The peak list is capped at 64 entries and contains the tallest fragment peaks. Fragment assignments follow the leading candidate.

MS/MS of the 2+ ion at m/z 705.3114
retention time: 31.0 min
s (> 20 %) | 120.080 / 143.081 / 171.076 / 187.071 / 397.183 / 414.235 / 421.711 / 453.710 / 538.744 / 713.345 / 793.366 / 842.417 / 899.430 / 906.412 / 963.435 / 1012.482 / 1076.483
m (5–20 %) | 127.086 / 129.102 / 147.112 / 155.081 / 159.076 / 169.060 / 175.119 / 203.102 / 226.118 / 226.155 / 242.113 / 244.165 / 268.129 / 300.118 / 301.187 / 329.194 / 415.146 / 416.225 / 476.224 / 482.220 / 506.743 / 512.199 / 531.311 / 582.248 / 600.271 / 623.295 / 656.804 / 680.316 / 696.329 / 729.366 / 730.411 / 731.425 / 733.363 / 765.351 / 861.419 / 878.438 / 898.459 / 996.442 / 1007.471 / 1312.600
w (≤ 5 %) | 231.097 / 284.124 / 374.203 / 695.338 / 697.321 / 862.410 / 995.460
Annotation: 175.119 (y1), 329.194 (y3), 476.224 (y4), 623.295 (y5), 680.316 (y6), 793.366 (y7), 397.183 (y7(2+)), 906.412 (y8), 453.710 (y8(2+)), 963.435 (y9), 482.220 (y9(2+)), 1076.483 (y10), 538.744 (y10(2+)), 187.071 (b2), 729.366 (y7-64), 842.417 (y8-64), 421.711 (y8-64(2+)), 899.430 (y9-64), 1012.482 (y10-64), 506.743 (y10-64(2+)), 169.060 (b2-18), 159.076 (a2), 284.124 (int(P[Oxidation]GP[Oxidation])), 120.080 (imm. F)
Putative peptide: EGFP[Oxidation]GP[Oxidation]P[Oxidation]GFM[Oxidation]GPR
Conf.: probable
Modified residues: oxidation on P4, oxidation on P6, oxidation on P7 and oxidation on M10 | Formula: C62H88N16O20S | Calculated monoisotopic mass: 1408.6082 Da | Matched intensity: 55% | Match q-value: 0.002 | Organism: Mus musculus | Precursor neutral mass: 1408.608 Da

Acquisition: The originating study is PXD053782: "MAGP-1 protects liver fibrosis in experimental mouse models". Species sampled: Mus musculus. Sample details: material: liver extracellular matrix scaffold; genotype: wild type (Mfap2+/+ littermate); treatment: carbon tetrachloride (CCl4) injection; time: 8 weeks of CCl4; extract: decellularized insoluble matrix, in-solution digest. Peptides were generated by digestion with trypsin. Tandem mass spectra were obtained on LTQ Orbitrap Elite by means of HCD fragmentation.